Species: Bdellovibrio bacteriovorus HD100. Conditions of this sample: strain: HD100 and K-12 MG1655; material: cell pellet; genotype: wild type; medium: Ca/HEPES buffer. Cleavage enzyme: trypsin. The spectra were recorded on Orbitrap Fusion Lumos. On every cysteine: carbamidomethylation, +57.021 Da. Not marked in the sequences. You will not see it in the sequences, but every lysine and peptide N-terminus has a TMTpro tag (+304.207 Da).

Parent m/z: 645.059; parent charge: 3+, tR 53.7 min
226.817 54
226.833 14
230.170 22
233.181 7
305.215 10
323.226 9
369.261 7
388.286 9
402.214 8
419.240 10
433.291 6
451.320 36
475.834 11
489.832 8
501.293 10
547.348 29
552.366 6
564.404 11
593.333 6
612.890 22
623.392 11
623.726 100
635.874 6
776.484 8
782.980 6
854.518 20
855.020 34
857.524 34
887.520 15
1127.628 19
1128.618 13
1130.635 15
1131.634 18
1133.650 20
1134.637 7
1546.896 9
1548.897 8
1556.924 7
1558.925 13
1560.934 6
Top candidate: KAGIDM(+15.99)ELK, 90%
Molecular formula: C67[13C]21H152N14[15N]6O24S
Monoisotopic mass: 1932.1536 Da
Matched intensity: 32%
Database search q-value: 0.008
Protein match: ABC-type Dipeptide transport protein, periplasmic (dppA, Q6MQU9)
Taxon: Bdellovibrio bacteriovorus
Order taken from the database: A2-G3, M6-E7
Identified fragments: 451.320 y1 +K, 564.404 y2 +L, 369.261 b1²⁺ +K, 433.291 b3²⁺ +AG, 489.832 b4²⁺ +I, 547.348 b5²⁺ +D, 776.484 y4-CH4SO, 623.726 parent-CH4SO³⁺, 305.215 whole tag